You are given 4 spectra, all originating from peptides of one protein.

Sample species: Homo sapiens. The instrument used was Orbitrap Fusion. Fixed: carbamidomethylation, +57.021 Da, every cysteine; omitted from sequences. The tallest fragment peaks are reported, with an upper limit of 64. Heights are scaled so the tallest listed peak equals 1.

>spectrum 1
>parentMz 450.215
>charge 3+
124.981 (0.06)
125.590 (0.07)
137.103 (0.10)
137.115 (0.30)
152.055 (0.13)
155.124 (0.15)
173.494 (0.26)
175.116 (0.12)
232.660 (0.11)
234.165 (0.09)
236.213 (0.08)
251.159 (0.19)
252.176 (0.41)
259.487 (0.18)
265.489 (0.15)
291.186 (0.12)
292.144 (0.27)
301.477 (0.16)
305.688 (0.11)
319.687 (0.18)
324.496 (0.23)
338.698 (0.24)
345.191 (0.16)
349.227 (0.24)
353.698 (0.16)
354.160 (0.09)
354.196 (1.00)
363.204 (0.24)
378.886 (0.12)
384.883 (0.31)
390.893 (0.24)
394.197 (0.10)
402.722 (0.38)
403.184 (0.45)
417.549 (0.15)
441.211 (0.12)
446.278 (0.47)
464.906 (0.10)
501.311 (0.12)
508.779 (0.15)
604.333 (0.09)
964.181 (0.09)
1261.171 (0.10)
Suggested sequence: R(+10)R(+10)VS(ph)HS(ph)PPPK(+8)
Assignment confidence: 99%
Alternative assignments: -
Fragment assignments:
y1-H2O 137.115
y1 155.124
y3^2 175.116
y2-H2O 234.165
b4-H3PO4^2 251.159
y2 252.176
b5-H3PO4^2 319.687
y3 349.227
b6-H3PO4^2 403.184
p-H3PO4^3 417.549
y4 446.278
b4-H3PO4 501.311

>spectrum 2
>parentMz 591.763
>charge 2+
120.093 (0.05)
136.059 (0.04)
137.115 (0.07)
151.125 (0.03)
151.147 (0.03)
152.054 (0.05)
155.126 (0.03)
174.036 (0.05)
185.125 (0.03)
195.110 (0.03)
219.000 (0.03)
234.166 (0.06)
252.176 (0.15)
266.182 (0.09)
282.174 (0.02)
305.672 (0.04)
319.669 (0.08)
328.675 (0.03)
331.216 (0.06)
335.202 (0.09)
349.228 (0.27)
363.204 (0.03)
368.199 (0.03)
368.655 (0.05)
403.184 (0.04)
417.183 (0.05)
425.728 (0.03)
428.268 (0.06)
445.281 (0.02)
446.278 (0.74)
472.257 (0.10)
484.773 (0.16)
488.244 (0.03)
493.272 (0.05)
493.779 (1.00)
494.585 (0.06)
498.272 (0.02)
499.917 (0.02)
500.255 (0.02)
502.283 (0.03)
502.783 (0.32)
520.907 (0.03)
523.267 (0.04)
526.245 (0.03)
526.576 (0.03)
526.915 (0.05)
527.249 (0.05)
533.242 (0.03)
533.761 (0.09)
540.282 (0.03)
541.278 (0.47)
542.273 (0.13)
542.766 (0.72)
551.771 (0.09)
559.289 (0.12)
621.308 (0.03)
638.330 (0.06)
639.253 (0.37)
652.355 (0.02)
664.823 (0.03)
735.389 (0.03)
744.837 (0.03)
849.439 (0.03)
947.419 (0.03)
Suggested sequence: R(+10)VS(ph)HS(ph)PPPK(+8)
Assignment confidence: 99%
Alternative assignments: -
Fragment assignments:
y1-H2O 137.115
y1 155.126
y2-H2O 234.166
y2 252.176
b2 266.182
y3-H2O 331.216
b3-H3PO4 335.202
y3 349.228
b6-H3PO4^2 368.655
b7-H3PO4^2 417.183
y4-H2O 428.268
y4 446.278
b4-H3PO4 472.257
p-H3PO4^2 542.766
b5-H3PO4 639.253
y6-H3PO4 652.355

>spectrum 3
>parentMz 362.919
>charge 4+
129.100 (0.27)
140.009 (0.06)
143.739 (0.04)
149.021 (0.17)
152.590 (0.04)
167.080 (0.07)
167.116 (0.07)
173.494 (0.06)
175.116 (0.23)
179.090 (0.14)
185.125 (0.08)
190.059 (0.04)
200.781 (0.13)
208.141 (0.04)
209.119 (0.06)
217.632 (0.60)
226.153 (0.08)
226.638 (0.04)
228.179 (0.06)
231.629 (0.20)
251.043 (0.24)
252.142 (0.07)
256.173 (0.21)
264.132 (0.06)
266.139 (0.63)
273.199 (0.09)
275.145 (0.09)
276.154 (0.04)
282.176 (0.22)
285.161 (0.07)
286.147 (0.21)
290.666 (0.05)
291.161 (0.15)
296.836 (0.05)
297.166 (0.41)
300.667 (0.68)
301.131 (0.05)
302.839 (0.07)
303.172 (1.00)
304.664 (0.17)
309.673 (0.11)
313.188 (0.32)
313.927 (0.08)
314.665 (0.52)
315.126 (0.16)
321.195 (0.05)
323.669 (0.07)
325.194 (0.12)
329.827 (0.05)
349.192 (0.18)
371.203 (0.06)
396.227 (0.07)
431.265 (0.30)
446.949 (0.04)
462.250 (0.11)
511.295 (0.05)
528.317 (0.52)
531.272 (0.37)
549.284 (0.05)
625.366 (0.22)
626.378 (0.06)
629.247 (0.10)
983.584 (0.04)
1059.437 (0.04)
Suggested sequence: RVS(ph)HS(ph)PPPKQR
Assignment confidence: 99%
Alternative assignments: -
Fragment assignments:
y1 175.116
a2 228.179
b4-H3PO4^2 231.629
b2 256.173
y2-H2O 285.161
y2-NH3 286.147
y2 303.172
y5^2 313.188
b5-H3PO4^2 315.126
b3-H3PO4 325.194
y7-H3PO4^2 396.227
y3 431.265
b4-H3PO4 462.250
y4-NH3 511.295
y4 528.317
y5 625.366
y5 isotope 626.378
b5-H3PO4 629.247

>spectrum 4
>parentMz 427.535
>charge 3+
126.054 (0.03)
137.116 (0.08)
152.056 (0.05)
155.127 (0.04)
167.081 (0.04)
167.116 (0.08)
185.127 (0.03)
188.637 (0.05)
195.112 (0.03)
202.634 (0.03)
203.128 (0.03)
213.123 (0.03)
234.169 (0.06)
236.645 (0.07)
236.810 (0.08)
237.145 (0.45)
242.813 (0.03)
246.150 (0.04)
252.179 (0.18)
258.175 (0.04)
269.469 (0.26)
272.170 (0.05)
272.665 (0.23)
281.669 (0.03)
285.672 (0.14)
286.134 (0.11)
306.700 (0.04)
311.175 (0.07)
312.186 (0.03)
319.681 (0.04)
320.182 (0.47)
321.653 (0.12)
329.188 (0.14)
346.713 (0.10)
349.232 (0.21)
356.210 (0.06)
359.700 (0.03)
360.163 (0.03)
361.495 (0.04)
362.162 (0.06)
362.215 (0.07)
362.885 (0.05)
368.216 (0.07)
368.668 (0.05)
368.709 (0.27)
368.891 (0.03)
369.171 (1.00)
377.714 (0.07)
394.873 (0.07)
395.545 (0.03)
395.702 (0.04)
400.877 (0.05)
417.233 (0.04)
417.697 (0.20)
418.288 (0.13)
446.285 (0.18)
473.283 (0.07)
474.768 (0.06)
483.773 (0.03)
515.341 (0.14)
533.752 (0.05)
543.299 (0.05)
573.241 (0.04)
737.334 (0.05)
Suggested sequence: R(+10)R(+10)AS(ph)PS(ph)PPPK(+8)
Assignment confidence: 99%
Alternative assignments: -
Fragment assignments:
y1-H2O 137.116
y1 155.127
b2^2 167.116
internal-PP 195.112
b3^2 202.634
y2-H2O 234.169
b4-H3PO4^2 237.145
y2 252.179
b5-H3PO4^2 285.672
b4^2 286.134
y3 349.232
b6-H3PO4^2 369.171
p-H3PO4^3 394.873
b7-H3PO4^2 417.697
y4 446.285
b4-H3PO4 473.283
b6-H3PO4 737.334

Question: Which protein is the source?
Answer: Serine/arginine repetitive matrix protein 1 (SRRM1, Q8IYB3).

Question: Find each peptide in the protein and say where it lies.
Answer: RRASPSPPPK (623-632), RRVSHSPPPK (633-642), RVSHSPPPK (634-642), RVSHSPPPKQR (634-644).

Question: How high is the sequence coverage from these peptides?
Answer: A total of 22 of 904 residues (2%).